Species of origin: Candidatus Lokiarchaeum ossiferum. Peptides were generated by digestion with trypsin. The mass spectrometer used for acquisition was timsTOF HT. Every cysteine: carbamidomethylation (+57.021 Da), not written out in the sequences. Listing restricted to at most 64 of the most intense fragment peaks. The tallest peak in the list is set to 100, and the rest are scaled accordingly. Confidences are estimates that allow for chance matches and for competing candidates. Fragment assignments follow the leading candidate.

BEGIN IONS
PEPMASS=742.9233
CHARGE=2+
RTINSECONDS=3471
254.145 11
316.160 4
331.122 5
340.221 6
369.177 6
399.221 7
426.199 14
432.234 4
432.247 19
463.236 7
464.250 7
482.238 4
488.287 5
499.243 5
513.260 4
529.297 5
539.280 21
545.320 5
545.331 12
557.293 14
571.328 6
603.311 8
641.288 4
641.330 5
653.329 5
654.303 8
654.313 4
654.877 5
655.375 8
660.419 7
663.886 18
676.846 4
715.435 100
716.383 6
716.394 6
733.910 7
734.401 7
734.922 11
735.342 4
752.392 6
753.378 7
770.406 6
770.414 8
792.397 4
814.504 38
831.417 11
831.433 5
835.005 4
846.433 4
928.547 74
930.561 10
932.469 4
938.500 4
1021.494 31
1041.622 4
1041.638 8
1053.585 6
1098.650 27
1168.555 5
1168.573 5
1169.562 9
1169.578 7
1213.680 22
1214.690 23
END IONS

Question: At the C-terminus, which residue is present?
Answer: K = lysine.

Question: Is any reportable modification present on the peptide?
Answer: Nope.

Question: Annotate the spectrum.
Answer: [(432.247, "y4+"), (545.331, "y5+"), (715.435, "y7+"), (814.504, "y8+"), (928.547, "y9+"), (1041.638, "y10+"), (1098.650, "y11+"), (1213.680, "y12+"), (663.886, "y13++"), (557.293, "b6+"), (770.406, "b8+"), (1053.585, "b11+"), (654.877, "y13-H2O++"), (655.375, "y13-NH3++"), (369.177, "b4-H2O+"), (426.199, "b5-H2O+"), (539.280, "b6-H2O+"), (653.329, "b7-H2O+"), (654.313, "b7-NH3+"), (752.392, "b8-H2O+"), (753.378, "b8-NH3+"), (529.297, "a6+"), (733.910, "p-H2O++"), (734.401, "p-NH3++"), (399.221, "int. LDGL"), (1214.690, "y12+ M+1")]

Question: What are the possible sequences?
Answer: GTLDGLNVGLIGDLK
Confidence: 0.99